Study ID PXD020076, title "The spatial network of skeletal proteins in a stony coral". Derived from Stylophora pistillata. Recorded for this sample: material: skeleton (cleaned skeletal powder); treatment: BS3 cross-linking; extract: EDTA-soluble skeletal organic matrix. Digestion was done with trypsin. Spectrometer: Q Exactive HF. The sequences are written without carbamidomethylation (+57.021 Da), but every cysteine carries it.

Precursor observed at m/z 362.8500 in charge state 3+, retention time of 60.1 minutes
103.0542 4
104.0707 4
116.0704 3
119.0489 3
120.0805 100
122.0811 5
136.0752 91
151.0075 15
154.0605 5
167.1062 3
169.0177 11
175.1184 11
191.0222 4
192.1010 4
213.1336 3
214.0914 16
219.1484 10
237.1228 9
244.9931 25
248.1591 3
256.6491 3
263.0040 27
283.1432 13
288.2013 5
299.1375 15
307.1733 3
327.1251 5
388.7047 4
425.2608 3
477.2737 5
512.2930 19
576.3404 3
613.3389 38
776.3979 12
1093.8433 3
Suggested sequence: FYYTSHLR
Confidence in the match: 99%
Modified residues: none; Theoretical neutral mass: 1085.5294 Da; Mass error: -1.2 ppm; Matched intensity: 63%; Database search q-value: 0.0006; Source protein: DBH-like monooxygenase protein 1 (Moxd1, A0A2B4RED0); Residues: 330-337
Marked peaks:
103.0542 4 n/a
104.0707 4 n/a
116.0704 3 n/a
119.0489 3 n/a
120.0805 100 Imm-F
122.0811 5 n/a
136.0752 91 Imm-Y
151.0075 15 n/a
154.0605 5 n/a
167.1062 3 n/a
169.0177 11 n/a
175.1184 11 y1
191.0222 4 n/a
192.1010 4 n/a
213.1336 3 y3 2+
214.0914 16 n/a
219.1484 10 n/a
237.1228 9 n/a
244.9931 25 n/a
248.1591 3 n/a
256.6491 3 y4 2+
263.0040 27 n/a
283.1432 13 a2
288.2013 5 y2
299.1375 15 n/a
307.1733 3 y5 2+
327.1251 5 n/a
388.7047 4 y6 2+
425.2608 3 y3
477.2737 5 n/a
512.2930 19 y4
576.3404 3 n/a
613.3389 38 y5
776.3979 12 y6
1093.8433 3 n/a